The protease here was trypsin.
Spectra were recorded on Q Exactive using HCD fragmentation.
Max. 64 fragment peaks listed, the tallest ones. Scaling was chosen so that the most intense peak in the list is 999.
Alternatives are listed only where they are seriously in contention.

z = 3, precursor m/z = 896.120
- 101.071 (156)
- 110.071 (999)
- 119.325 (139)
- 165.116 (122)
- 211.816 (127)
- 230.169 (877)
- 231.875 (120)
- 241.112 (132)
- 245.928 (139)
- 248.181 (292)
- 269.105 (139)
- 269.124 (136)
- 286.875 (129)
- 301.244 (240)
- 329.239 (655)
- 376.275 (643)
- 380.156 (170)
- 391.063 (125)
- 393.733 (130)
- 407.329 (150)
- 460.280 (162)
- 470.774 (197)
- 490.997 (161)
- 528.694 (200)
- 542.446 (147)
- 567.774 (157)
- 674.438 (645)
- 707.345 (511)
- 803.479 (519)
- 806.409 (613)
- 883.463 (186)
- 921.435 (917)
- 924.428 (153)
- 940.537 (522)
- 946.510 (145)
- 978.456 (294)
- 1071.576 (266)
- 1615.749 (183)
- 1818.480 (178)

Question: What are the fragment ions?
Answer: 376.275 is y1 +K[+229.1629] | 674.438 is y4 +NAL | 803.479 is y5 +E | 940.537 is y6 +H | 470.774 is y6++ | 1071.576 is y7 +M | 883.463 is y14++ | 329.239 is b1 +[+229.1629]-V | 460.280 is b2 +M | 707.345 is b4 +SC[+57.0215] | 806.409 is b5 +V | 921.435 is b6 +N[+0.9840] | 978.456 is b7 +G | 393.733 is y5-NH3++ | 301.244 is a1 | 241.112 is internal MH-CO | 269.105 is internal MH | 101.071 is imm Q | 110.071 is imm H | 230.169 is tag ion

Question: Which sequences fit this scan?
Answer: [+229.1629]-VMSC[+57.0215]VN[+0.9840]GPQGNQLMHENALK[+229.1629]
Probability correct: 0.99

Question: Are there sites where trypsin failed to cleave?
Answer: No, none.

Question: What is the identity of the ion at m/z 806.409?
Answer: The peak at m/z 806.409 is b5: the first 5 residues (VMSCV), charge 1+.

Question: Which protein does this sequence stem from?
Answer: Gamma-interferon-inducible lysosomal thiol reductase (ifi30a, A0A669BKN1), residues 171 to 190.